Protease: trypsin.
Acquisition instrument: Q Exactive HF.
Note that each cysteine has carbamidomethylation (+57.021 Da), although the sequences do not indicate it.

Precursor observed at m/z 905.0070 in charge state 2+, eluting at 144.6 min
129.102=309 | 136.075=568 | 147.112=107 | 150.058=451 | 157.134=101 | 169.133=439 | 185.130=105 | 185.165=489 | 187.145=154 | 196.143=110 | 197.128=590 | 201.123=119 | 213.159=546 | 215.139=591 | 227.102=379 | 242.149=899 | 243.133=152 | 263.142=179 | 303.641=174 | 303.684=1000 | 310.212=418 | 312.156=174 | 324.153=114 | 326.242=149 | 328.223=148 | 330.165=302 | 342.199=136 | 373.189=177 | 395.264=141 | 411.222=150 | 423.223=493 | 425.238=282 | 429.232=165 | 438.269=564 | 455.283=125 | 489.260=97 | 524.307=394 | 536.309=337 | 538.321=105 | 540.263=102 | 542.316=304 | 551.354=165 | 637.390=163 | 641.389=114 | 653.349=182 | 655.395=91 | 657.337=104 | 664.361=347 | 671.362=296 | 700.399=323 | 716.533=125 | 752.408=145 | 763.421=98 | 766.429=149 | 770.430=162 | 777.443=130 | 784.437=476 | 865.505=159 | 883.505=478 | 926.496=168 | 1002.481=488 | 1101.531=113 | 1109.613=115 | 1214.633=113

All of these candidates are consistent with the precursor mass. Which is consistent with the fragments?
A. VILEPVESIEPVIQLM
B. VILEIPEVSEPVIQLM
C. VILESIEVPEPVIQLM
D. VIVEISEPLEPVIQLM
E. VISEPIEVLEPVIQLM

Chosen: C (VILESIEVPEPVIQLM). b and y ions with a match: 7 for A, 7 for B, 12 for C, 7 for D and 6 for E.

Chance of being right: 99%
Fragment annotation:
- y1, 150.06
- y2, 263.14
- y6, 700.40
- y8, 926.50
- b2, 213.16
- b3, 326.24
- b4, 455.28
- b5, 542.32
- b6, 655.40
- b7, 784.44
- b8, 883.51
- b10, 1109.61
- y3-H2O, 373.19
- b5-H2O, 524.31
- b6-H2O, 637.39
- b7-H2O, 766.43
- b8-H2O, 865.51
- a2, 185.17
- int(PVI), 310.21
- int(LES-H2O), 312.16
- int(PEP), 324.15
- int(LES), 330.17
- int(IEV), 342.20
- int(VPEP), 423.22
- int(SIEV), 429.23
- int(PVIQ), 438.27
- int(PEPVI), 536.31
- int(PVIQL), 551.35
- int(PEPVIQ), 664.36